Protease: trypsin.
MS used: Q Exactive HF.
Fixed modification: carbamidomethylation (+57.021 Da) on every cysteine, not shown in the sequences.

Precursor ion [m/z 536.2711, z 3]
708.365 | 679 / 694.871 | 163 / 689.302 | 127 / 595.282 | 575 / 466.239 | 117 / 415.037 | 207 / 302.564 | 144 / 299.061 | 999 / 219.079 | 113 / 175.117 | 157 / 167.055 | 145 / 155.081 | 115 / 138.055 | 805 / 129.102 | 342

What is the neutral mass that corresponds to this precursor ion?
From (m/z − 1.00728) × 3 we get 1605.791 Da.

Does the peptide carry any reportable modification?
Yes, this peptide has oxidation on M2.

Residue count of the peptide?
Length: 13 residues.

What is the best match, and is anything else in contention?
{"AM[+15.9949]AQRDPLIEYQR": "very high, 99%"}

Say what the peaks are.
708.365 y5, 595.282 y4, 694.871 y11^2+, 175.117 y1, 689.302 b6, 466.239 y3, 155.081 b2-CH4SO, 219.079 b2

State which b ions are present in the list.
b2 and b6.

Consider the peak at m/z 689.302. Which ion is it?
That peak, m/z 689.302, is b6: the first 6 residues (AMAQRD), charge 1+.

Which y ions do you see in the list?
y1, y3, y4, y5 and y11.